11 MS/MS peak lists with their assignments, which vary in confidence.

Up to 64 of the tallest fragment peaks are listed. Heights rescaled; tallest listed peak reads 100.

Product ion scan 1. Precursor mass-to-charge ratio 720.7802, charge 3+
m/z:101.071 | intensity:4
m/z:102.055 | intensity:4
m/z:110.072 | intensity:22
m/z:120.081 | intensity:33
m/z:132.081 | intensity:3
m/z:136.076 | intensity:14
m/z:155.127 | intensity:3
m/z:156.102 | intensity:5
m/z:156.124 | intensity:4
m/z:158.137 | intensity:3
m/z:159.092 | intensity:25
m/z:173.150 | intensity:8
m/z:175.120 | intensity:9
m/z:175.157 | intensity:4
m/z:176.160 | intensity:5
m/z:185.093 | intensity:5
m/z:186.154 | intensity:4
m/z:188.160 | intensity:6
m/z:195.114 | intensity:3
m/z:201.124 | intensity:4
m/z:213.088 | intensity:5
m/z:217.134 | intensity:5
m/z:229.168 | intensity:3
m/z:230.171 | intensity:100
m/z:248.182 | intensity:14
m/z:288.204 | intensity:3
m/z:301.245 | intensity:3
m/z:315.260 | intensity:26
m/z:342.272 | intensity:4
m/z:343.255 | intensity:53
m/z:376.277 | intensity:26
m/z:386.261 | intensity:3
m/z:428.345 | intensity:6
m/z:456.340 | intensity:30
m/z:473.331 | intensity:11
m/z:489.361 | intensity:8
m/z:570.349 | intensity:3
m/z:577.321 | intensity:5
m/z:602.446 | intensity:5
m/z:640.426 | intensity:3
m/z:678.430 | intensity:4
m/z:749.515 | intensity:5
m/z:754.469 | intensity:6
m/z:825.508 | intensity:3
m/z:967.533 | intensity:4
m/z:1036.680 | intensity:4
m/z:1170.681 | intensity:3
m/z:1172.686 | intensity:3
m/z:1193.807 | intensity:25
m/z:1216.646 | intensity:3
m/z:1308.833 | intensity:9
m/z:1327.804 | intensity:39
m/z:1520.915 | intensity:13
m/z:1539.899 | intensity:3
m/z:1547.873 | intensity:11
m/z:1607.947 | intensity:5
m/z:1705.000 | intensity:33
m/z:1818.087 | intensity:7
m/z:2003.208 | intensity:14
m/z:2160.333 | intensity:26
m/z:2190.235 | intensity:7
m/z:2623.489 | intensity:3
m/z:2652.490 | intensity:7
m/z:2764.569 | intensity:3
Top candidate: [TMT6plex]-IIPSPDDSK[TMT6plex]FLLK[TMT6plex]
Match confidence: almost certain, 99%
Chemical formula: C93[13C]12H173N18[15N]3O26
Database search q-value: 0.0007
Residues whose order the peaks leave open: P5-D6, S8-K9
Identified fragments:
120.081  F immonium
185.093  int PS
213.088  int PD
230.171  whole tag
315.260  a1+
343.255  b1+
376.277  y1+
428.345  a2+
456.340  b2+
489.361  y2+
602.446  y3+
640.426  b4+
749.515  y4+
967.533  b7+
1193.807  y6+
1308.833  y7+
1520.915  y9+
1607.947  y10+
1705.000  y11+
1818.087  y12+
2160.333  parent+

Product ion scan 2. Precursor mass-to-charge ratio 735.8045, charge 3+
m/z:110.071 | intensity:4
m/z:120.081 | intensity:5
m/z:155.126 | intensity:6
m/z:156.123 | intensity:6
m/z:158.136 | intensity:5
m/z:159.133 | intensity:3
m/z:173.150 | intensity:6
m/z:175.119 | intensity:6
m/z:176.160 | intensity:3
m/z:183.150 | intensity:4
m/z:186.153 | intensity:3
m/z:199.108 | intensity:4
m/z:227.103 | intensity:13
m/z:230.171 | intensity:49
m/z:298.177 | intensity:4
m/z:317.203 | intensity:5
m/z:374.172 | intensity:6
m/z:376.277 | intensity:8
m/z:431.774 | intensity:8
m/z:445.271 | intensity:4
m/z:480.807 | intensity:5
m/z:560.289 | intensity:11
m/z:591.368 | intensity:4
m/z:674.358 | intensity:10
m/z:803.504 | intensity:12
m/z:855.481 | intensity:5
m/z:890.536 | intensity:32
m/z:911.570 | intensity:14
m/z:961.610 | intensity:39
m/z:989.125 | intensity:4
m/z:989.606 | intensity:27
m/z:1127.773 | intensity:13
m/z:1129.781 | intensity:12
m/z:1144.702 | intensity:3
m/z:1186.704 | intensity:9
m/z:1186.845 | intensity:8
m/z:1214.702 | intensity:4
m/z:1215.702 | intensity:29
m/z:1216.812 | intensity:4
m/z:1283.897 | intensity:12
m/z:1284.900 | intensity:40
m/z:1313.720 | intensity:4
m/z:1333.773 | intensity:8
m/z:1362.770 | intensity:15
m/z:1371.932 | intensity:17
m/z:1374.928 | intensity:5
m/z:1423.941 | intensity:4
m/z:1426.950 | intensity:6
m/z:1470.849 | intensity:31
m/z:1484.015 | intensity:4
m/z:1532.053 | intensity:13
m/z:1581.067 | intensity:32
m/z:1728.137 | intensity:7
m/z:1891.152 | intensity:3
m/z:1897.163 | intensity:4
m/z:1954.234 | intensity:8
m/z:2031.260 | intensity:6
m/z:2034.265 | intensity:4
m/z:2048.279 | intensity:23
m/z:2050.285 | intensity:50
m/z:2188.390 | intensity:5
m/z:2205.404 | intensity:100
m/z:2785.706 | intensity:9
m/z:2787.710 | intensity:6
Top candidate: [TMT6plex]-SLEDLK[TMT6plex]LK[TMT6plex]NTK[TMT6plex]
Match confidence: highly likely, 90%
Chemical formula: C88[13C]16H181N19[15N]4O27
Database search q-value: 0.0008
Residues whose order the peaks leave open: L2-D4, L5-K6, L7-K8, N9-T10
Identified fragments:
230.171  whole tag
317.203  b1+
376.277  y1+
591.368  y3+
674.358  b4+
1144.702  b6+
1532.053  y7+
2205.404  parent+

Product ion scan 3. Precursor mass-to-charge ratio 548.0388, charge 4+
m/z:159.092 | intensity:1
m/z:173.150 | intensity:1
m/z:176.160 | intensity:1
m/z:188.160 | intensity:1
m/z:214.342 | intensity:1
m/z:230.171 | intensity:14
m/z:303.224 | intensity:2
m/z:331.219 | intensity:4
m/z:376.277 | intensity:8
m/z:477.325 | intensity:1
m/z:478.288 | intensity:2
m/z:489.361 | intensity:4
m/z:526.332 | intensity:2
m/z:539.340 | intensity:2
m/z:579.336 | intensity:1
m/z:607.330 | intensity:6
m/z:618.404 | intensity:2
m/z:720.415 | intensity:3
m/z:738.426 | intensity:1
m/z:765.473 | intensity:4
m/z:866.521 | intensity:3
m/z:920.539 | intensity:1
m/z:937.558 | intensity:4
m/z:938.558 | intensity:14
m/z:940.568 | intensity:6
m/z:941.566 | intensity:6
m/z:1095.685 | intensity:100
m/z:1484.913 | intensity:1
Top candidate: [TMT6plex]-C[Carbamidomethyl]YWGK[TMT6plex]ESPDMTK[TMT6plex]
Match confidence: about even, 60%
Identified fragments:
159.092  W immonium
230.171  whole tag
376.277  y1+
477.325  y2+

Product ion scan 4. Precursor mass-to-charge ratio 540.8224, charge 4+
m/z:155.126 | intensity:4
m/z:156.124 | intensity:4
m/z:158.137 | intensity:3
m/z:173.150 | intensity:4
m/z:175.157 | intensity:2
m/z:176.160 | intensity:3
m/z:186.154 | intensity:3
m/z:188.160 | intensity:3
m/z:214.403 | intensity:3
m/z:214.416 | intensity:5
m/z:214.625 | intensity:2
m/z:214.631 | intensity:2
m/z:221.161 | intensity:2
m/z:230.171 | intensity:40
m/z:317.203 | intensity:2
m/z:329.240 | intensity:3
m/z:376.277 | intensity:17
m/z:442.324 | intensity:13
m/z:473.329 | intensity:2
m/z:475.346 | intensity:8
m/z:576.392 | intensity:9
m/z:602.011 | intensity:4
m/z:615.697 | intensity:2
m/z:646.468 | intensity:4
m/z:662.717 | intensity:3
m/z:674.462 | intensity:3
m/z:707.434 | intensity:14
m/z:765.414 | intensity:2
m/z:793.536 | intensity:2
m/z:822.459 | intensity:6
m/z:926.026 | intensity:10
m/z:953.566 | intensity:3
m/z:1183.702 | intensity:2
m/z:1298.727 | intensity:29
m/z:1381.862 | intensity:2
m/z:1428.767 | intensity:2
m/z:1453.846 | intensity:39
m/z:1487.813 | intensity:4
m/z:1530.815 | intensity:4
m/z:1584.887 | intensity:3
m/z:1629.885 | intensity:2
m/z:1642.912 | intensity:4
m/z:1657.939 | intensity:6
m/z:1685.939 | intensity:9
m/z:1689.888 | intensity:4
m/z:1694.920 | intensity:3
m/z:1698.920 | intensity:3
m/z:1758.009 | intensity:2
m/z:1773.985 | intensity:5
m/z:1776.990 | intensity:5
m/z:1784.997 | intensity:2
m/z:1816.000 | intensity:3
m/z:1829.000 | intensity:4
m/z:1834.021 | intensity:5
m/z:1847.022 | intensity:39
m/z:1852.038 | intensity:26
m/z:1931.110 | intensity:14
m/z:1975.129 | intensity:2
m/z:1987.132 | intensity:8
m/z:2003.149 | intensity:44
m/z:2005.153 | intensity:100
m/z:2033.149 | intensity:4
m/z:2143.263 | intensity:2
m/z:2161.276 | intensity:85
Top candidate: [TMT6plex]-SK[TMT6plex]FC[Carbamidomethyl]K[TMT6plex]DMTVK[TMT6plex]
Match confidence: almost certain, 99%
Chemical formula: C85[13C]16H170N18[15N]4O24S2
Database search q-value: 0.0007
Residues whose order the peaks leave open: F3-K5
Identified fragments:
230.171  whole tag
317.203  b1+
376.277  y1+
475.346  y2+
576.392  y3+
646.468  a2+
674.462  b2+
707.434  y4+
793.536  a3+
822.459  y5+
1453.846  b6+
1584.887  b7+
1657.939  a8+
1685.939  b8+
1784.997  b9+

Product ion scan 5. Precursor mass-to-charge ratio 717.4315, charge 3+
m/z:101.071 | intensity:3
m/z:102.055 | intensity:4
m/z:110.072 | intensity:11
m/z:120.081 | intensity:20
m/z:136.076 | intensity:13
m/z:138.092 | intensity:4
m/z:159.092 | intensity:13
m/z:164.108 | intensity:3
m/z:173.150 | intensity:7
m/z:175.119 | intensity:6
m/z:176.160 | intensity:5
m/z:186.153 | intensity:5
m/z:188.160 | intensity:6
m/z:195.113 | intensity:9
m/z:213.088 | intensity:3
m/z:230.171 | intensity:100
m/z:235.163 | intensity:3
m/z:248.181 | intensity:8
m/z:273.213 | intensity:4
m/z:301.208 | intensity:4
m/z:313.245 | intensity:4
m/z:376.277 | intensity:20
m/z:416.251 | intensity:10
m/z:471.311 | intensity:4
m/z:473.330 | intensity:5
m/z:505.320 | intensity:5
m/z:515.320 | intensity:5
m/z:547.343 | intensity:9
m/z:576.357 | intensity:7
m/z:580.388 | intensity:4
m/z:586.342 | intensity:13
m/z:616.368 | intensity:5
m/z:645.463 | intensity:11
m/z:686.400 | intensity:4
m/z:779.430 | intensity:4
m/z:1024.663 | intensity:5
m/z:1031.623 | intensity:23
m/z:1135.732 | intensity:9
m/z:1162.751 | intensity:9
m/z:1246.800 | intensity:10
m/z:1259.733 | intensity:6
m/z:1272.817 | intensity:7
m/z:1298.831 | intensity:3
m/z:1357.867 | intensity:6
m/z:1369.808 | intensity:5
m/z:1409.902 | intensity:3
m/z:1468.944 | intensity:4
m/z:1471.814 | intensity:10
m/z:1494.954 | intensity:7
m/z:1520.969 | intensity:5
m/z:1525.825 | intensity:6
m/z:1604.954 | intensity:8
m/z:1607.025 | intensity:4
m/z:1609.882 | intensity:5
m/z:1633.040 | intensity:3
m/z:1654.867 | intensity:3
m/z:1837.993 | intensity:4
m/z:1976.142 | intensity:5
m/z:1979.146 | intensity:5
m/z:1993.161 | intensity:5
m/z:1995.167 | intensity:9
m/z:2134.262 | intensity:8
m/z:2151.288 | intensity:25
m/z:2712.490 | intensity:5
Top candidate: [TMT6plex]-AGLDVFK[TMT6plex]SVLDGK[TMT6plex]N
Match confidence: highly likely, 90%
Chemical formula: C89[13C]12H167N20[15N]3O27
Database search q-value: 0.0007
Residues whose order the peaks leave open: G2-L3, V5-D11, G12-N14
Identified fragments:
120.081  F immonium
230.171  whole tag
273.213  a1+
301.208  b1+
471.311  b3+
547.343  y3+
586.342  b4+
1259.733  b8-NH3+

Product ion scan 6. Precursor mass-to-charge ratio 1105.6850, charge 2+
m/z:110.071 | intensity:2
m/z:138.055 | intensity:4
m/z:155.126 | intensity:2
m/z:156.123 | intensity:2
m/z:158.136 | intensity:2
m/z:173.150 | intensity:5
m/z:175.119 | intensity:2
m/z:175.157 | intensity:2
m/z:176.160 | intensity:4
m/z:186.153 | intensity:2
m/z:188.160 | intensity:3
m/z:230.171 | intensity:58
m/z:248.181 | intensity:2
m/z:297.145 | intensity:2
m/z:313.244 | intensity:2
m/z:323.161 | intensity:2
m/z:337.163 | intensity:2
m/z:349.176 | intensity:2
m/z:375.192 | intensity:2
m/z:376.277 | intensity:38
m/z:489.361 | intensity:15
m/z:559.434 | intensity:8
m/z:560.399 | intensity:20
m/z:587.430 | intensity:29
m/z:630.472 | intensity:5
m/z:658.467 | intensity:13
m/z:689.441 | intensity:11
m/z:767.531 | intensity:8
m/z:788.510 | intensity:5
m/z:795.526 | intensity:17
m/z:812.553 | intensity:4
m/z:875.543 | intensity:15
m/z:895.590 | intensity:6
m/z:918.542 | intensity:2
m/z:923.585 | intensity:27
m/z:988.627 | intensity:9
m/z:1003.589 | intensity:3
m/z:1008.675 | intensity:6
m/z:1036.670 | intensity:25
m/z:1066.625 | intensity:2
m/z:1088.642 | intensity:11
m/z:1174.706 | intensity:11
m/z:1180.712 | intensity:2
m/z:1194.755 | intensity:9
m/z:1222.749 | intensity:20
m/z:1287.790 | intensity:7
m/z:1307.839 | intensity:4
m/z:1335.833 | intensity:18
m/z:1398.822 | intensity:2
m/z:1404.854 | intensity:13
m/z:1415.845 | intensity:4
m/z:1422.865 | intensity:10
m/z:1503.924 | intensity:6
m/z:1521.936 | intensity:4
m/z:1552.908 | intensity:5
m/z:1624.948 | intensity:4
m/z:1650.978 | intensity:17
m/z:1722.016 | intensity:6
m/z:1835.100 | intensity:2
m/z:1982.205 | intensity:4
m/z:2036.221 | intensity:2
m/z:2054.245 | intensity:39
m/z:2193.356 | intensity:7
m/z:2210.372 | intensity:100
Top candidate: [TMT6plex]-K[TMT6plex]AHQLWLSVEALK[TMT6plex]
Match confidence: almost certain, 99%
Chemical formula: C95[13C]12H175N22[15N]3O24
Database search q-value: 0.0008
Residues whose order the peaks leave open: none
Identified fragments:
110.071  H immonium
230.171  whole tag
337.163  int AHQ
376.277  y1+
489.361  y2+
559.434  a1+
560.399  y3+
587.430  b1+
630.472  a2+
658.467  b2+
689.441  y4+
767.531  a3+
788.510  y5+
795.526  b3+
875.543  y6+
895.590  a4+
923.585  b4+
988.627  y7+
1008.675  a5+
1036.670  b5+
1174.706  y8+
1194.755  a6+
1222.749  b6+
1287.790  y9+
1307.839  a7+
1335.833  b7+
1398.822  y10-NH3+
1404.854  b8-H2O+
1415.845  y10+
1422.865  b8+
1503.924  b9-H2O+
1521.936  b9+
1552.908  y11+
1650.978  b10+
1722.016  b11+
1835.100  b12+
2210.372  parent+

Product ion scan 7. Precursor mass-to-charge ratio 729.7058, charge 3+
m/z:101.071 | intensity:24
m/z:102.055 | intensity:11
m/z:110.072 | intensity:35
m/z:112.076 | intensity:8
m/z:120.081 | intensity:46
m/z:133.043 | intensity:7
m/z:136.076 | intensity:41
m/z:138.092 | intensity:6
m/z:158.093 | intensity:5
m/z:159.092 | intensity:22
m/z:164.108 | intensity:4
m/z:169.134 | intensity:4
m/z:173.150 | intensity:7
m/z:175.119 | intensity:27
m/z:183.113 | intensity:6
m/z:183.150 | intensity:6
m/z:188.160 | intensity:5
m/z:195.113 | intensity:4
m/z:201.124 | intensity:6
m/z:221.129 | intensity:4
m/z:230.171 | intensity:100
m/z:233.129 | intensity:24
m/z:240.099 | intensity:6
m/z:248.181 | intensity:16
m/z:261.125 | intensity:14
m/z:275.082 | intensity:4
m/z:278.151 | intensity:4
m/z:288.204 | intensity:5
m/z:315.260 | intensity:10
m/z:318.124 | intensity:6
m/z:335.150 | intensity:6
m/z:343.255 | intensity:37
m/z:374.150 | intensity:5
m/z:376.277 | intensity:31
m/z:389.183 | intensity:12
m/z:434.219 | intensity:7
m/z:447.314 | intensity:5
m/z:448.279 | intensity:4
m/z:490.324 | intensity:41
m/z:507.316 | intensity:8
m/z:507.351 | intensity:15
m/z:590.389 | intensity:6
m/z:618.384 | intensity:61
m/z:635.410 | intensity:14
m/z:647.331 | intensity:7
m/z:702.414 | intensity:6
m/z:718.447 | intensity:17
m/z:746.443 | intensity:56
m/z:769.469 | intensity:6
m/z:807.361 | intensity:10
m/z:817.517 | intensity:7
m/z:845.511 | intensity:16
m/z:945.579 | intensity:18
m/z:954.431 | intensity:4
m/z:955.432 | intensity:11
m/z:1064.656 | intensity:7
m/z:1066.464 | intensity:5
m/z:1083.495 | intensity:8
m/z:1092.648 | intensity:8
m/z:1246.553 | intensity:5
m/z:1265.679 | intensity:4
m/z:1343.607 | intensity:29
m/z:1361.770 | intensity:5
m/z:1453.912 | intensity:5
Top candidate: [TMT6plex]-LFQQVPYQFC[Carbamidomethyl]NVVC[Carbamidomethyl]R
Match confidence: almost certain, 99%
Chemical formula: C96[13C]4H152N25[15N]O25S2
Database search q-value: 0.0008
Residues whose order the peaks leave open: P6-Q8, N11-V12
Identified fragments:
101.071  Q immonium
120.081  F immonium
133.043  C(cam) immonium
136.076  Y immonium
158.093  y1-NH3+
175.119  y1+
230.171  whole tag
233.129  int PY-CO
261.125  int PY
275.082  int C[Carbamidomethyl]N
315.260  a1+
318.124  y2-NH3+
335.150  y2+
343.255  b1+
374.150  int C[Carbamidomethyl]NV
389.183  int PYQ
434.219  y3+
490.324  b2+
590.389  a3+
618.384  b3+
647.331  y5+
718.447  a4+
746.443  b4+
807.361  y6+
817.517  a5+
845.511  b5+
954.431  y7+

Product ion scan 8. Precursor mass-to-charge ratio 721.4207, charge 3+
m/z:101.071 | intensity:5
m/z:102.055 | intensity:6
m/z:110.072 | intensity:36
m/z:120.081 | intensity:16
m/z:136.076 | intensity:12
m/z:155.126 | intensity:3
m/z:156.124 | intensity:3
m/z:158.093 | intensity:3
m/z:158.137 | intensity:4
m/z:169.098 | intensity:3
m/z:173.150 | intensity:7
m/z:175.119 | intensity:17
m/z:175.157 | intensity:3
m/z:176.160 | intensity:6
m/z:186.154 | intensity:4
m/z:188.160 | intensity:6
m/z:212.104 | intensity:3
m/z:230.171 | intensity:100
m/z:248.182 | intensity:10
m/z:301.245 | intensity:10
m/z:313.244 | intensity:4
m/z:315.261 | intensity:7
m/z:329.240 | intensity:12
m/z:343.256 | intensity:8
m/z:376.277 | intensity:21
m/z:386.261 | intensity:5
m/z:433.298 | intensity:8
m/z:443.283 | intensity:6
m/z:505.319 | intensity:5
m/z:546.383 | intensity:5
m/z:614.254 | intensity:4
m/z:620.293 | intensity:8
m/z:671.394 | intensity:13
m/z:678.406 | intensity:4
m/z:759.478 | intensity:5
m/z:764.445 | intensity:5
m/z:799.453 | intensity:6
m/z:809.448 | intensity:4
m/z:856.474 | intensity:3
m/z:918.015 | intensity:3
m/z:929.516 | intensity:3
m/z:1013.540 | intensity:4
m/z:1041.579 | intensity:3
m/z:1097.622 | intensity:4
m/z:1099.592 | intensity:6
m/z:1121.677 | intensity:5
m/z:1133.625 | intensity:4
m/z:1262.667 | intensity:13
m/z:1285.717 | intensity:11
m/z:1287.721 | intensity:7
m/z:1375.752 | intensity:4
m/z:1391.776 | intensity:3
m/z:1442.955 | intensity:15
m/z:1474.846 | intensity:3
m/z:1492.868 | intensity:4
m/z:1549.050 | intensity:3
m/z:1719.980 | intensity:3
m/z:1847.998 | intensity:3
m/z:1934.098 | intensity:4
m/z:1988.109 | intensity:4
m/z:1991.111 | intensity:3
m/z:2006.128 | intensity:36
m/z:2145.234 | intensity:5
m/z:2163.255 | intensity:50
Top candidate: [TMT6plex]-VNLDQLEQMK[TMT6plex]EK[TMT6plex]
Match confidence: highly likely, 90%
Chemical formula: C86[13C]12H167N20[15N]3O28S
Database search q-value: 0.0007
Residues whose order the peaks leave open: L3-D4, L6-E7, Q8-K10
Identified fragments:
101.071  Q immonium
102.055  E immonium
230.171  whole tag
301.245  a1+
329.240  b1+
376.277  y1+
443.283  b2+
505.319  y2+
671.394  b4+
799.453  b5+
1041.579  b7+
1121.677  y5+
1474.846  y8-NH3+
1719.980  y10+

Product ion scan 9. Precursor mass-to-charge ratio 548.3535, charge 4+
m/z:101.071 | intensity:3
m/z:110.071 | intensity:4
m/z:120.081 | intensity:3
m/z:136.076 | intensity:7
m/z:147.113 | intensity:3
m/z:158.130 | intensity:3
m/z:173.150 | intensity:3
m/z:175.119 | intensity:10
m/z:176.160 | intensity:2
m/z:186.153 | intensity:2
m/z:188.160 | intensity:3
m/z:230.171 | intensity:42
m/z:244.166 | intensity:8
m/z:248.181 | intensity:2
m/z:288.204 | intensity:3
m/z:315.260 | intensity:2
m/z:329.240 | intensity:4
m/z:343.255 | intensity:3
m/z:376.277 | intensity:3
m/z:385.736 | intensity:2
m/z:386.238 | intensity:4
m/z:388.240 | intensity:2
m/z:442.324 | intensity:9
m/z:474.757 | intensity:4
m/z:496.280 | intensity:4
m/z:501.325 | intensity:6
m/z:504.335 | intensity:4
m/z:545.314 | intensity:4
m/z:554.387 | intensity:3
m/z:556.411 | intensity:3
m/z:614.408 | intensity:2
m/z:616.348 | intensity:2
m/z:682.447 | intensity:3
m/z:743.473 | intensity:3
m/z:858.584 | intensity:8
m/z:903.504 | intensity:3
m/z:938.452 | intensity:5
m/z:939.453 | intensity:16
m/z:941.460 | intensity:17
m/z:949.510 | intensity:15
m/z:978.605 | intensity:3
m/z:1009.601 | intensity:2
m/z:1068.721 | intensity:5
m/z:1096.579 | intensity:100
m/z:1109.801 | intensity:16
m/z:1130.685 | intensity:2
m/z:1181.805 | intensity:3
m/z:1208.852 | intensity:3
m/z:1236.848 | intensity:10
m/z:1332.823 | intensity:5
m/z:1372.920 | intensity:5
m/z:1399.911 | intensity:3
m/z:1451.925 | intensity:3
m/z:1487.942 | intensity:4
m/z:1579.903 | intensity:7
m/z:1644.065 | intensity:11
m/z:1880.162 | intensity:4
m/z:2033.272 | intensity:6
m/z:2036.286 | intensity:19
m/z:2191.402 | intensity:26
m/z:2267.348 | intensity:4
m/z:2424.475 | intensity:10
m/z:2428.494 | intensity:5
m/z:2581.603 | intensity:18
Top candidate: [TMT6plex]-IASK[TMT6plex]PIIVGSSK[TMT6plex]FR
Match confidence: highly likely, 90%
Chemical formula: C93[13C]12H179N22[15N]3O24
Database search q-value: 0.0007
Residues whose order the peaks leave open: A2-S3, P5-I6, V8-F13
Identified fragments:
120.081  F immonium
175.119  y1+
230.171  whole tag
315.260  a1+
343.255  b1+
501.325  b3+
858.584  b4+
1009.601  y7+
1068.721  b6+
1181.805  b7+
1332.823  y10+

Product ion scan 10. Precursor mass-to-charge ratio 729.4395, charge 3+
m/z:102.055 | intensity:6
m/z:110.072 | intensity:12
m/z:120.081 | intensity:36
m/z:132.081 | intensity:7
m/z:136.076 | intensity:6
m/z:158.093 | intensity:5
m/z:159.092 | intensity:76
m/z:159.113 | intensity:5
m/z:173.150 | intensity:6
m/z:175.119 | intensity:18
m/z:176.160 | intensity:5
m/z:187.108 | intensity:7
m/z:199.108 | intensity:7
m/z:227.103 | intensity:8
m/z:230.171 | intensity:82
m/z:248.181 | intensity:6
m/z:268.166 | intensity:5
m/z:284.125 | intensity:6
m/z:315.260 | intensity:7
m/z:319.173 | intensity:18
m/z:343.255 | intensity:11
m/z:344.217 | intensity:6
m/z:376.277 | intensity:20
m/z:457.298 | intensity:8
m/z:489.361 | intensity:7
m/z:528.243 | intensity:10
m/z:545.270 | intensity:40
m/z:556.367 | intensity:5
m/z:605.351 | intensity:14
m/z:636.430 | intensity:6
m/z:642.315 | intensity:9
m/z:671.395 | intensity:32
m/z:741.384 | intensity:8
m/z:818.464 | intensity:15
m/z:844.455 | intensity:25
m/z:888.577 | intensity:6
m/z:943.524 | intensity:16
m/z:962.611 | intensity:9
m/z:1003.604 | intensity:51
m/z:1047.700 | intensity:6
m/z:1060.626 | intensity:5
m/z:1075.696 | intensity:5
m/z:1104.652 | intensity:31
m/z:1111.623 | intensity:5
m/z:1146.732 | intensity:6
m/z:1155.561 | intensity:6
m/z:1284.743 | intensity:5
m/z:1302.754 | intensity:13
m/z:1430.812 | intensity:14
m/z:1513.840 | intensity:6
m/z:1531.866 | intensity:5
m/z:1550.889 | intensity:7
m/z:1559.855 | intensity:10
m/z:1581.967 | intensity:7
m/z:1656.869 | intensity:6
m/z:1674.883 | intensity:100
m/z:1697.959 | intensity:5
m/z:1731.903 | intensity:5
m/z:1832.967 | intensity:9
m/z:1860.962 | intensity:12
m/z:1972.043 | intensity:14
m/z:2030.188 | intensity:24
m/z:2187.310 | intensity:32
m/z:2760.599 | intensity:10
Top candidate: [TMT6plex]-LFDK[TMT6plex]IASTSEFLK[TMT6plex]
Match confidence: highly likely, 90%
Chemical formula: C94[13C]12H171N18[15N]3O27
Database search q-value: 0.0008
Residues whose order the peaks leave open: F2-D3, S7-E10
Identified fragments:
102.055  E immonium
120.081  F immonium
230.171  whole tag
315.260  a1+
343.255  b1+
376.277  y1+
489.361  y2+
605.351  b3+
636.430  y3+
962.611  b4+
1047.700  a5+
1075.696  b5+
1111.623  y8+
1146.732  b6+
1550.889  b10+
1581.967  y10+
1697.959  b11+

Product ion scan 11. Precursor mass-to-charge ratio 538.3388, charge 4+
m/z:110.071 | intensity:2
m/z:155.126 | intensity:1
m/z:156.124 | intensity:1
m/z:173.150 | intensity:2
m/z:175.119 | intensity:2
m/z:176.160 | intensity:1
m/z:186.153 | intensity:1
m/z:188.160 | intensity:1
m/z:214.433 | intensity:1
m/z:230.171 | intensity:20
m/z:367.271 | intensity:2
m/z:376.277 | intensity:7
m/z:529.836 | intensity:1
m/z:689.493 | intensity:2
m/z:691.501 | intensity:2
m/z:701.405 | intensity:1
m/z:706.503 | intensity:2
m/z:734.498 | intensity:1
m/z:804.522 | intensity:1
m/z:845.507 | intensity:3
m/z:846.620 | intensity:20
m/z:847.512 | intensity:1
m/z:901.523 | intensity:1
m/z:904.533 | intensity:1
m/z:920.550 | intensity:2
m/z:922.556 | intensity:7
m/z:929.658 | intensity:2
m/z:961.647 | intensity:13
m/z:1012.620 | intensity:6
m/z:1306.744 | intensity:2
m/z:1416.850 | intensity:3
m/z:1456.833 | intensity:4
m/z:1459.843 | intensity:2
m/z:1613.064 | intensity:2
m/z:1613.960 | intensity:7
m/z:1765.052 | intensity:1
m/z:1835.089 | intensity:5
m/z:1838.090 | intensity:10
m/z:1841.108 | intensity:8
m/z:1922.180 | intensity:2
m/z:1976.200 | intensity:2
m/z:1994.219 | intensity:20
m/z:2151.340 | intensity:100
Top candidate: [TMT6plex]-FK[TMT6plex]PESSSPVK[TMT6plex]K[TMT6plex]
Match confidence: highly likely, 90%
Chemical formula: C88[13C]16H172N18[15N]4O25
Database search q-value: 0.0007
Residues whose order the peaks leave open: F1-K2, P3-S7, P8-V9
Identified fragments:
230.171  whole tag
367.271  y2++
376.277  y1+
706.503  a2+
734.498  b2+
929.658  y4+
1416.850  y9+

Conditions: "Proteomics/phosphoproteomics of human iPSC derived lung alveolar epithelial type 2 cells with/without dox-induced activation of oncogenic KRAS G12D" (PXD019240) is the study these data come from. In terms of species, the sample is from Homo sapiens. Enzymatic digestion was performed using trypsin. Measurements were performed with Q Exactive HF-X as the instrument. Charge deconvolution was applied to those fragments whose charge was readable.